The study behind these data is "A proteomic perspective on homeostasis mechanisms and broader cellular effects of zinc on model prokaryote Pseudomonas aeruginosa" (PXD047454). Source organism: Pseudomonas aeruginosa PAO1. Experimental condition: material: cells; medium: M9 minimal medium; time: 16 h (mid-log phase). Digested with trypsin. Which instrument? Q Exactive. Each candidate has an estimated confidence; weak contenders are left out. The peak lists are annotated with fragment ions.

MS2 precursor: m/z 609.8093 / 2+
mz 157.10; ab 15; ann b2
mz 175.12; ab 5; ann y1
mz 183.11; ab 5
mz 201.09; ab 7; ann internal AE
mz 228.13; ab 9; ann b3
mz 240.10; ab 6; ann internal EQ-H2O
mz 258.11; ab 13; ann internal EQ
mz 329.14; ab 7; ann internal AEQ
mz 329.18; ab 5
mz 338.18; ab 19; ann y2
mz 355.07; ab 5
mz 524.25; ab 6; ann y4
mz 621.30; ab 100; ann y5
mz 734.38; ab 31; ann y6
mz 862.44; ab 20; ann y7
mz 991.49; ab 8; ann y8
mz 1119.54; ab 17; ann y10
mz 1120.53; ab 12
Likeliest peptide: VGAEQLPGEYR (0.99)
Mods: none; Elemental formula: C53H83N15O18; Calculated monoisotopic mass: 1217.6041 Da; Precursor mass error: -0.0 ppm; Intensity explained: 91%; Bond coverage: 9 of 10; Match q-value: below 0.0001; Precursor neutral mass: 1217.604 Da; Stretches of unproven order: G8-E9